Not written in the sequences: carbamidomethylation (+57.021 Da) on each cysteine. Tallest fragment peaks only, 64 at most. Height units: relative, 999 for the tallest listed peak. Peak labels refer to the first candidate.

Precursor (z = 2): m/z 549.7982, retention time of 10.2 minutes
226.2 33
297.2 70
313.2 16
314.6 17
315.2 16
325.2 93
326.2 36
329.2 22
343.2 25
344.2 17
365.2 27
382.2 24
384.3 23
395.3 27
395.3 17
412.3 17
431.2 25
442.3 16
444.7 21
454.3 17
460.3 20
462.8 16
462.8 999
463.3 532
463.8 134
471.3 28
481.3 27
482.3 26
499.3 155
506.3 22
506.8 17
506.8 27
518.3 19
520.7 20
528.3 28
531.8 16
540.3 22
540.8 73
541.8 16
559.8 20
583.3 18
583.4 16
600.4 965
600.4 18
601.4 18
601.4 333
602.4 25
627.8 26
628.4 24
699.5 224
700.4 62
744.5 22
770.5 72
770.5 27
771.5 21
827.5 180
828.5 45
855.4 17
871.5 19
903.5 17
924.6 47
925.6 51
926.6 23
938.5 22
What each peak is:
y5: 600.4
y6: 699.5
y7: 770.5
y8: 827.5
y9++: 462.8
y10++: 506.3
b4: 329.2
b6: 499.3
b5-H2O: 382.2
b6-H2O: 481.3
a6: 471.3
prec-H2O++: 540.8
y6 iso1: 700.4
y8 iso1: 828.5
Matches:
1. SSPGAVPNTIR, 0.99
Modified residues: none
Chemical formula: C46H79N15O16
Monoisotopic mass: 1097.5829 Da
Share of listed intensity explained: 57%
Backbone bonds with an ion: 6 of 10
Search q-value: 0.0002
From protein: Dolichyl-diphosphooligosaccharide--protein glycosyltransferase subunit WBP1 (WBP1, P33767)
Protein's organism: Saccharomyces cerevisiae
Measured neutral mass: 1097.582 Da
Cleavage: one end was not made by the enzyme
Order taken from the database: P7-R11

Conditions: In terms of species, the sample is from Saccharomyces cerevisiae. The sample: strain: BY4741; material: isolated vacuoles; genotype: wild type; time: stationary phase. enzyme=trypsin. Fragment tolerance: 0.5 m/z.